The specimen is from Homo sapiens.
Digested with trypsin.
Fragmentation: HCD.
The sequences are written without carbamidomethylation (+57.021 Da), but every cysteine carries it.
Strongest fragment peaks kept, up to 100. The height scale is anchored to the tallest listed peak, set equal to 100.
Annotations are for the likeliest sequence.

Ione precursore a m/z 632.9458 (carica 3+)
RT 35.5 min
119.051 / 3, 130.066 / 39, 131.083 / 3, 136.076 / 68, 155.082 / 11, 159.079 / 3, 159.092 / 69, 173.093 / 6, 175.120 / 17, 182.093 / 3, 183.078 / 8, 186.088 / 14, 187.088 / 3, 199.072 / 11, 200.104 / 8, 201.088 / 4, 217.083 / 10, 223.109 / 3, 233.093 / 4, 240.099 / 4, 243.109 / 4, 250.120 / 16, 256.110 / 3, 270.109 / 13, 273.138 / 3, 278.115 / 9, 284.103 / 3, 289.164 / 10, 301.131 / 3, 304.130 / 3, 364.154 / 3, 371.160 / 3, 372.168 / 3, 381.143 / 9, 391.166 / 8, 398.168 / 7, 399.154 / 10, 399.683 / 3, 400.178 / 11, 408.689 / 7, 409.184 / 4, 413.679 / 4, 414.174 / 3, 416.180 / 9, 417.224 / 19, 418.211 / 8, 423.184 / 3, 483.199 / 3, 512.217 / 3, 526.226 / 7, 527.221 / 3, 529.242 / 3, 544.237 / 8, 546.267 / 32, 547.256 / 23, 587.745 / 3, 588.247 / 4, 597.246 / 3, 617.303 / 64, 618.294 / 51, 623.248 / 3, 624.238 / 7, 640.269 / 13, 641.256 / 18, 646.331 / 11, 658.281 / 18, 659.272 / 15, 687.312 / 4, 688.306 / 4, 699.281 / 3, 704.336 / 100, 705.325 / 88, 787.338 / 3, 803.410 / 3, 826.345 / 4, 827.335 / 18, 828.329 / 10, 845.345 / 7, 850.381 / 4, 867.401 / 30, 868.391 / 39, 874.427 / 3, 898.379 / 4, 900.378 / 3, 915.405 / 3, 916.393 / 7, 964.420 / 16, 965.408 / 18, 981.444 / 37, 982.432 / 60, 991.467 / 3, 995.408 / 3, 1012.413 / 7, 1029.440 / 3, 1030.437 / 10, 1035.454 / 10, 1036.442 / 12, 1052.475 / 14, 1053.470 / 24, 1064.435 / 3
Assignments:
175.12 → y1 +R
289.16 → y2 +N
417.22 → y3 +Q
546.27 → y4 +E
617.30 → y5 +A
704.34 → y6 +S
867.40 → y7 +Y
981.44 → y8 +N
1052.48 → y9 +A
200.10 → b2 +QA
416.18 → b4 +SE
544.24 → b5 +Q
659.27 → b6 +N(+0.98)
845.35 → b7 +W
916.39 → b8 +A
1030.44 → b9 +N
529.24 → y4-NH3
687.31 → y6-NH3
850.38 → y7-NH3
964.42 → y8-NH3
1035.45 → y9-NH3
182.09 → b2-H2O
183.08 → b2-NH3
270.11 → b3-NH3
398.17 → b4-H2O
399.15 → b4-NH3
526.23 → b5-H2O
641.26 → b6-H2O
827.34 → b7-H2O
828.33 → b7-NH3
898.38 → b8-H2O
1012.41 → b9-H2O
131.08 → AS-CO internal
159.08 → AS internal
173.09 → AE-CO internal
186.09 → AN internal
199.07 → SE-H2O internal
201.09 → AE internal
217.08 → SE internal
243.11 → QN internal
250.12 → NY-CO internal
278.12 → NY internal
372.17 → WAN internal
136.08 → Y immonium
159.09 → W immonium
Match: QASEQN(+0.98)WANYSAEQNR
Reliability: 75%
Next best: QASEQNWAN(+0.98)YSAEQNR, probability 25%
These differ only in where the modification sits.
Protein: Gap junction alpha-1 protein (GJA1, P17302) | Residues: 304-319